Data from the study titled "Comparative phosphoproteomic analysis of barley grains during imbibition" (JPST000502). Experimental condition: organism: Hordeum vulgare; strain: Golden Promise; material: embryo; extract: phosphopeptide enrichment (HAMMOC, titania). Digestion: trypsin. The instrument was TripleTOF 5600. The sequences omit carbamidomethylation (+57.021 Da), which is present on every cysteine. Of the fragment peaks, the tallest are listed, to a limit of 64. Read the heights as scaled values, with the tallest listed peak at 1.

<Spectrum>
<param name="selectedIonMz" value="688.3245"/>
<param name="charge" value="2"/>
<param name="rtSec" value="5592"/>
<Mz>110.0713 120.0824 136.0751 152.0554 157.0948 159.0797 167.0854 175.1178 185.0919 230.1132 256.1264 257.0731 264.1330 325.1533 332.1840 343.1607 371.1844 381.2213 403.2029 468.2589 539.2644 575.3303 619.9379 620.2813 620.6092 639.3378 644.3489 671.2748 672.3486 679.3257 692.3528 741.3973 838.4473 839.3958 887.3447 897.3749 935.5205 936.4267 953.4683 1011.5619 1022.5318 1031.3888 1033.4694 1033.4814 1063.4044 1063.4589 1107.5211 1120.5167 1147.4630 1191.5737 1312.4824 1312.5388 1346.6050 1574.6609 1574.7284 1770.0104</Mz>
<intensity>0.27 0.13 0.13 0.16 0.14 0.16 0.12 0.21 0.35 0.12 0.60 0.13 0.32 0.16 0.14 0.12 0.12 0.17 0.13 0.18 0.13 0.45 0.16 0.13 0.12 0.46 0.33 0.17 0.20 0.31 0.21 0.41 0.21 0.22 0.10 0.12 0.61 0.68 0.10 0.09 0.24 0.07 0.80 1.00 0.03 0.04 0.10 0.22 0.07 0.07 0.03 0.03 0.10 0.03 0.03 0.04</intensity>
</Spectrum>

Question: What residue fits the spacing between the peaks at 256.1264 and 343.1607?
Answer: With a residue mass of 87.0320, serine (S) matches the gap of 87.0343.

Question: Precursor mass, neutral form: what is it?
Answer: Neutral mass: 1374.634 Da; formula: (m/z − 1.00728) × 2.

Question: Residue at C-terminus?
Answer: Lysine (K)

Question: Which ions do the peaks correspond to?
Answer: 1033.4814 = y9; 936.4267 = y8; 935.5205 = y9-H3PO4; 256.1264 = b3; 639.3378 = parent-H3PO4^2; 575.3303 = y5; 741.3973 = y7-H3PO4; 185.0919 = b2; 644.3489 = y6-H3PO4; 679.3257 = parent-H2O^2; 110.0713 = immonium H; 1022.5318 = y10-H3PO4; 839.3958 = y7; 1120.5167 = y10; 838.4473 = y8-H3PO4; 468.2589 = y9-H3PO4^2; 381.2213 = y3; 325.1533 = b4-H2O; 157.0948 = a2; 230.1132 = int. AAS; 343.1607 = b4; 1191.5737 = y11

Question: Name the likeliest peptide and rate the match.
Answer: [Acetyl]-AAASPPPS[Phospho]PPHPK
Probability correct: 99%
Also possible: none in contention

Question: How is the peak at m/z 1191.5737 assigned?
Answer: Assignment for m/z 1191.5737: y11, i.e. the last 11 residues (ASPPPSPPHPK), charge 1+.

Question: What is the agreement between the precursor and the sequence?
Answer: theoretical_mz=688.3239; error=+0.8 ppm.

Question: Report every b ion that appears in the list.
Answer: b2, b3 and b4.